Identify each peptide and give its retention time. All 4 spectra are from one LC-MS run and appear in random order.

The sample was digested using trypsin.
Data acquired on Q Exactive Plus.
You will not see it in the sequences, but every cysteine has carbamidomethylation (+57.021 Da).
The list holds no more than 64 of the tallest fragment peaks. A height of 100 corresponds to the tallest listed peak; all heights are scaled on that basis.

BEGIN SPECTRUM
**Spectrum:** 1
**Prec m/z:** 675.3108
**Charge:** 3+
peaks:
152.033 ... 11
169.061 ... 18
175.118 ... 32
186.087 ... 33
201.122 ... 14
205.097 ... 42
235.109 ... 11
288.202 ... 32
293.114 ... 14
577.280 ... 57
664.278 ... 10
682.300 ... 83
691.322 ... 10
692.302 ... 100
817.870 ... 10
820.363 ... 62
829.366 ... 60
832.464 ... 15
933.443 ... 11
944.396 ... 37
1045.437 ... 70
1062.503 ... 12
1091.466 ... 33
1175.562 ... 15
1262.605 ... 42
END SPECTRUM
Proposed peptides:
  GQYEFHSLEIQN(+0.98)CELR - 98%
Fragment matches:
175.118	y1+
288.202	y2+
577.280	y4+
692.302	y5+
820.363	y6+
933.443	y7+
1062.503	y8+
1175.562	y9+
1262.605	y10+
186.087	b2+
1091.466	b9+
691.322	y11-H2O++
169.061	b2-NH3+
201.122	internal SL
293.114	internal YE
RT (min): 102.0

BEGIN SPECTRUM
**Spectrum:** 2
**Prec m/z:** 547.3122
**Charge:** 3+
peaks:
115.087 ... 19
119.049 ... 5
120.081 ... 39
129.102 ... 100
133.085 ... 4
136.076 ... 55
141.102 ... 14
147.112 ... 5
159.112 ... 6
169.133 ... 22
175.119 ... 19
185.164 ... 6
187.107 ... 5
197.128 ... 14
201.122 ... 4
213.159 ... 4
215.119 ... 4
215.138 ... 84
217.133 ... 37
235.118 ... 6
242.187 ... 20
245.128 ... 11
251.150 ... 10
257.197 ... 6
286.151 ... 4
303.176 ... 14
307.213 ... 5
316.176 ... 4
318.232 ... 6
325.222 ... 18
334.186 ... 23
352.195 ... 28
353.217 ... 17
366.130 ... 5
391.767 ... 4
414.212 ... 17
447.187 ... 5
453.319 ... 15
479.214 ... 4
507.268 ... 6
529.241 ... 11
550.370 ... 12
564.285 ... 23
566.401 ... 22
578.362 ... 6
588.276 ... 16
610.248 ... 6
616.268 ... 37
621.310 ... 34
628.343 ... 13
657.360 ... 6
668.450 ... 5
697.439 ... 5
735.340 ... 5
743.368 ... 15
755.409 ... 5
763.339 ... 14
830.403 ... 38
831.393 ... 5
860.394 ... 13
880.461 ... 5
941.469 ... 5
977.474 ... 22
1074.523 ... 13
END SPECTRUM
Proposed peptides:
  LKKPVPFSDYIHPV - 99%
Fragment matches:
215.138	y2+
352.195	y3+
628.343	y5+
743.368	y6+
830.403	y7+
977.474	y8+
1074.523	y9+
242.187	b2+
566.401	b5+
197.128	y2-H2O+
334.186	y3-H2O+
755.409	y13-NH3++
325.222	internal KPV
366.130	internal SDY
414.212	internal YIH
447.187	internal PFSD
453.319	internal KKPV
479.214	internal SDYI
529.241	internal DYIH
610.248	internal PFSDY
120.081	F immonium
136.076	Y immonium
RT (min): 99.9

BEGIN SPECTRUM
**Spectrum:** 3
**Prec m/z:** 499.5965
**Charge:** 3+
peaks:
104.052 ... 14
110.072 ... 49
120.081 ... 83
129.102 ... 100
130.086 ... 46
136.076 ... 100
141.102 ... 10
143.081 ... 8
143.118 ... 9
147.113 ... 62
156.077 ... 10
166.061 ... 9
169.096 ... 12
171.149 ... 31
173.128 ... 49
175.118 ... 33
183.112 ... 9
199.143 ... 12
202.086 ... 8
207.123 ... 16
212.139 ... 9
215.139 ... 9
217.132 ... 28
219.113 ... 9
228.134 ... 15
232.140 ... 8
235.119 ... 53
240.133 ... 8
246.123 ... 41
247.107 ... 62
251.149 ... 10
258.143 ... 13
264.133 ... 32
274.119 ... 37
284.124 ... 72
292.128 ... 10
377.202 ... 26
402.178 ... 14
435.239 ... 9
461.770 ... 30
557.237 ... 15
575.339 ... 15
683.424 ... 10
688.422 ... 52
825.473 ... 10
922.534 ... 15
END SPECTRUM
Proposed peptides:
  QYPADPHLVVTEK - 99%
Fragment matches:
147.113	y1+
377.202	y3+
575.339	y5+
688.422	y6+
825.473	y7+
922.534	y8+
461.770	y8++
292.128	b2+
129.102	y1-H2O+
130.086	y1-NH3+
258.143	y2-H2O+
274.119	b2-H2O+
557.237	b5-H2O+
264.133	a2+
284.124	internal PAD
110.072	H immonium
136.076	Y immonium
RT (min): 67.3

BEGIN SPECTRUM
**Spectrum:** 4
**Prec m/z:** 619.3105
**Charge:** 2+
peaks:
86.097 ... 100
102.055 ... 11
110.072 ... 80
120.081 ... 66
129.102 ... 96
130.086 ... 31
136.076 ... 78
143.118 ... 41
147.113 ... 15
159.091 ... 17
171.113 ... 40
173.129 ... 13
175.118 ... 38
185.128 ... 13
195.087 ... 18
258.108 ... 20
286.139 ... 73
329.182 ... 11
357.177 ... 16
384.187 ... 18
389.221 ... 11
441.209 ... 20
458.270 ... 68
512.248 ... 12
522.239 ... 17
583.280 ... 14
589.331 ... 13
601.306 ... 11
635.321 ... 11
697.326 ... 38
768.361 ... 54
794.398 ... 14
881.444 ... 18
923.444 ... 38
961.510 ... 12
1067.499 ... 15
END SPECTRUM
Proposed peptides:
  VADALANAAGHLD - 99%
Fragment matches:
384.187	y3+
441.209	y4+
512.248	y5+
583.280	y6+
697.326	y7+
768.361	y8+
881.444	y9+
1067.499	y11+
171.113	b2+
286.139	b3+
357.177	b4+
143.118	a2+
329.182	a4+
185.128	internal AL
195.087	internal GH
258.108	internal ADA
86.097	L/I immonium
110.072	H immonium
RT (min): 82.0